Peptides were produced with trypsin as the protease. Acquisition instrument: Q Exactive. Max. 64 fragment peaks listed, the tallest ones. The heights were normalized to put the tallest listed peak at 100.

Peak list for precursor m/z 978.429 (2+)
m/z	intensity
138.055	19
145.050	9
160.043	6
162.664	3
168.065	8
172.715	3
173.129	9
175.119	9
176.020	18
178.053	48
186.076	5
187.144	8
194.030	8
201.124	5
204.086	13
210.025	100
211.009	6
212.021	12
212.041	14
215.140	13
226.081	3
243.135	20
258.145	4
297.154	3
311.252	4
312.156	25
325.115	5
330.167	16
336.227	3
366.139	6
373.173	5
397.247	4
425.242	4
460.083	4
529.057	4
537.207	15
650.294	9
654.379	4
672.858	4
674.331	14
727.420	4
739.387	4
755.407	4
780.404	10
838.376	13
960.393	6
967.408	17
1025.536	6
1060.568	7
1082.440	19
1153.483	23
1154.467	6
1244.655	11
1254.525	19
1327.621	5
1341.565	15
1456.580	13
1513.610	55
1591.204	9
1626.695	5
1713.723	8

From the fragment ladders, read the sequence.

The precursor sits at m/z 978.429 with charge 2+, so the neutral mass is 1954.843 Da.

y series from the C-terminal end, starting value H2O + H+ (19.018):
y1 175.119: +156.101 = R
y 537.207: +362.088 = unidentified residues
y 650.294: +113.087 = L/I
y 838.376: +188.082 = possibly S + T
y 967.408: +129.032 = E
y 1082.440: +115.032 = D
y 1153.483: +71.043 = A
y 1254.525: +101.042 = T
y 1341.565: +87.040 = S
y 1456.580: +115.015 = D
y 1513.610: +57.030 = G
y 1626.695: +113.085 = L/I
y 1713.723: +87.028 = S
MH+ exceeds the last y ion by 242.13, corresponding to possibly E + L/I, or K + N

From the N-terminus, the b series, with one proton (1.007) as its origin:
b2 243.135: +242.128 = possibly E + L/I, or K + N
b3 330.167: +87.032 = S

These steps get as far as {242.128}SLGDSTADE{188.082}L{362.088}R, leaving the gaps open. L is written for L/I.

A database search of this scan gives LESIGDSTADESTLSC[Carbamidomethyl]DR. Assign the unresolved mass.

242.128: LE, 242.127 by calculation
188.082: ST, 188.080 by calculation
362.088: SC[Carbamidomethyl]D, 362.090 by calculation
Whole peptide: calculated 1954.843 Da, measured 1954.843.

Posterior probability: 0.99
Peak labels:
175.12	y1
537.21	y4
650.29	y5
838.38	y7
967.41	y8
1082.44	y9
1153.48	y10
1254.53	y11
1341.57	y12
1456.58	y13
1513.61	y14
1626.70	y15
1713.72	y16
243.14	b2
330.17	b3
312.16	b3-18
425.24	b4-18
215.14	a2
173.13	internal SI-28
201.12	internal SI
258.15	internal SIG
373.17	internal SIGD